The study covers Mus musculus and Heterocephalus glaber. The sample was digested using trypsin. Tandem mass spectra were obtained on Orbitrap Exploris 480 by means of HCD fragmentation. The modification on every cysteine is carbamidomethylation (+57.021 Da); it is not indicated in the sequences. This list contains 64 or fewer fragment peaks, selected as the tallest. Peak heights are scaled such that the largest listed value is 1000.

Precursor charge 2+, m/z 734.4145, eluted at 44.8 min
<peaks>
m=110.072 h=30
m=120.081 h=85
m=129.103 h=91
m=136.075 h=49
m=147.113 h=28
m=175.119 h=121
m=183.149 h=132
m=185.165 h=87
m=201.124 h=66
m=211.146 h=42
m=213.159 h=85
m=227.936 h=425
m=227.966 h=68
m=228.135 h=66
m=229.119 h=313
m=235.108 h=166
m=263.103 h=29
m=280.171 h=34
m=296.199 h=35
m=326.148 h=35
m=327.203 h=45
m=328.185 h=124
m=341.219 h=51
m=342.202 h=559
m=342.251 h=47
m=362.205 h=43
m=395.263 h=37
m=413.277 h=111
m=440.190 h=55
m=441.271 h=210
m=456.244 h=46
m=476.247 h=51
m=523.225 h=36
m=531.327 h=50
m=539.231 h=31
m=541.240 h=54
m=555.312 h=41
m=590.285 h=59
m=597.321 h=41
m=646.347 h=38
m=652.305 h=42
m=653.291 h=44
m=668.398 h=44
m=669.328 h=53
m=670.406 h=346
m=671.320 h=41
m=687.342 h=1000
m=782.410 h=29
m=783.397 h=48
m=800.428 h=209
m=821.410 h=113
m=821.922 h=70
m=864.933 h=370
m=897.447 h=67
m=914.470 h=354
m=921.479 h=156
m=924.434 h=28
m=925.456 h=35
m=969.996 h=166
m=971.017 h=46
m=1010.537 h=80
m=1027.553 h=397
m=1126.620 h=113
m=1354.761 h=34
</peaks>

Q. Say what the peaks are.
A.
147.113 y1 +K
362.205 y3 +NT
476.247 y4 +N
590.285 y5 +N
687.342 y6 +P
800.428 y7 +L
914.470 y8 +N
1027.553 y9 +I
1126.620 y10 +V
229.119 b2 +ID
342.202 b3 +L
441.271 b4 +V
668.398 b6 +IN
129.103 y1-18
669.328 y6-18
782.410 y7-18
783.397 y7-17
897.447 y8-17
201.124 a2
413.277 a4
183.149 LP-28 internal
185.165 LV-28 internal
211.146 LP internal
213.159 LV internal
228.135 IN internal
326.148 PNN internal
327.203 VIN internal
328.185 DLV internal
341.219 INL internal
440.190 PNNN internal
541.240 PNNNT internal

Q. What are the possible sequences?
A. IDLVINLPNNNTK
Estimated probability: 99%

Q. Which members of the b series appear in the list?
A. b2, b3, b4 and b6.

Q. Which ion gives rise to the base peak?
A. m/z 687.342 represents y6, namely the last 6 residues (PNNNTK), charge 1+.